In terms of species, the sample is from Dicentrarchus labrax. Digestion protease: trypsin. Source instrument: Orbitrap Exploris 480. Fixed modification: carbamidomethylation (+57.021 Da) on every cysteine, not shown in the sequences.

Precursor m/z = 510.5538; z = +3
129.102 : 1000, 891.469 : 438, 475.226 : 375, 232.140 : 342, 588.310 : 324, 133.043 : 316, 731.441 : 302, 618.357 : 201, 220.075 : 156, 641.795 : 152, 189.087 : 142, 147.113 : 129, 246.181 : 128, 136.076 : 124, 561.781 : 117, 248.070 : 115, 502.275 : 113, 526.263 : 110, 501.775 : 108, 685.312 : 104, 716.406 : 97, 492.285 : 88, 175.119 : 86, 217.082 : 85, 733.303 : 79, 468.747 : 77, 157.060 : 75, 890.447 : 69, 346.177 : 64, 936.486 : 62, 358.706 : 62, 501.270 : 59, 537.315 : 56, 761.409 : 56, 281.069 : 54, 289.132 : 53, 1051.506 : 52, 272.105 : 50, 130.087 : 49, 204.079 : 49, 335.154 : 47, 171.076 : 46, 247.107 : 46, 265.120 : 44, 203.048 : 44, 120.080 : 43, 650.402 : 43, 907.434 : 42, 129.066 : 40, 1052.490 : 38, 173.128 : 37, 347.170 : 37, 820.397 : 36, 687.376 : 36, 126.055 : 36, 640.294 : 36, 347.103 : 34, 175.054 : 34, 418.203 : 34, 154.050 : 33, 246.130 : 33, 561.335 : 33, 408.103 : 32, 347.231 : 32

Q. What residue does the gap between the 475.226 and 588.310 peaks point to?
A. Delta = 113.084; match: leucine or isoleucine (L/I) (residue mass 113.084).

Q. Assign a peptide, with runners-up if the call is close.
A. {"CSCADGYKLGAN(+0.98)GR": "high, 98%"}

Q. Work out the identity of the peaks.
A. 133.043 [a1] | 136.076 [imm Y] | 175.119 [y1] | 220.075 [a2] | 232.140 [y2] | 248.070 [b2] | 347.103 [int. CAD] | 347.170 [y3] | 358.706 [y7^2] | 408.103 [b3] | 418.203 [y4] | 468.747 [y9^2] | 475.226 [y5] | 526.263 [y10^2] | 561.781 [y11^2] | 588.310 [y6] | 641.795 [y12^2] | 685.312 [y13^2] | 716.406 [y7] | 936.486 [y9]

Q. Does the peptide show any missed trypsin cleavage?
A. The enzyme failed to cut after K8, giving a count of 1.

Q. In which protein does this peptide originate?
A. Coagulation factor VIIi (A0A8C4HB75), residues 169 to 182 (shared; other genes: 7).

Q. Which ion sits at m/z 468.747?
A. That's y9^2 at m/z 468.747, in other words the last 9 residues (GYKLGANGR), charge 2+.

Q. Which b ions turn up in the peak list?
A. b2 and b3.